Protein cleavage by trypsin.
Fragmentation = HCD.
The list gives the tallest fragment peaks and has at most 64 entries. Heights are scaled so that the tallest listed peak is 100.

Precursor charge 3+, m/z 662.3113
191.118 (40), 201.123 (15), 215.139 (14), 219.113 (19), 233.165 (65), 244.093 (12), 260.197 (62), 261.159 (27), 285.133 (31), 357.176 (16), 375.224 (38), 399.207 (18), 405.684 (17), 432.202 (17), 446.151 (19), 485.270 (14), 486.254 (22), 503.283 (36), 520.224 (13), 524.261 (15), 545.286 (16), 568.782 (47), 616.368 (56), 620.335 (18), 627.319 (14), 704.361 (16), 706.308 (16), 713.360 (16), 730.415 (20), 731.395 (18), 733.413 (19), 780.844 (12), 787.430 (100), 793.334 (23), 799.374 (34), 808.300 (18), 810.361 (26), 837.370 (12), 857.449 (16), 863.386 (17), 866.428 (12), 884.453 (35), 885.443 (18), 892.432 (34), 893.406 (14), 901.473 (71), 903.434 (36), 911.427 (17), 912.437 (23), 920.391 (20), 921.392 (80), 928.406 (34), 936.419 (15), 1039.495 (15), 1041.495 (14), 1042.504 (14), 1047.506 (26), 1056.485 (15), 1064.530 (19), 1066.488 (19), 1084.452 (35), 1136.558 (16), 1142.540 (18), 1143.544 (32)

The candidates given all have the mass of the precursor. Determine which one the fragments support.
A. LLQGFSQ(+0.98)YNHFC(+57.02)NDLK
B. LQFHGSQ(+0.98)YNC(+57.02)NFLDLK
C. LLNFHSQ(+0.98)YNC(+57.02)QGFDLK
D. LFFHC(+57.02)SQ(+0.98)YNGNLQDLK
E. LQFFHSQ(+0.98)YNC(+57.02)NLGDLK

Pick D, LFFHC(+57.02)SQ(+0.98)YNGNLQDLK. The number of matched b and y ions is 4 for A, 5 for B, 4 for C, 13 for D and 4 for E.

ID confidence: very strong, 99%
Peak assignments: y2 (260.197), y3 (375.224), y4 (503.283), y5 (616.368), y6 (730.415), y7 (787.430), y8 (901.473), y9 (1064.530), y15++ (936.419), b2 (261.159), b4 (545.286), b7 (921.392), b8 (1084.452), y4-H2O (485.270), y4-NH3 (486.254), y8-NH3 (884.453), y9-NH3 (1047.506), y9-NH3++ (524.261), y13-NH3++ (780.844), a2 (233.165), int QD (244.093), int FH (285.133), int LQD (357.176), int FFH (432.202)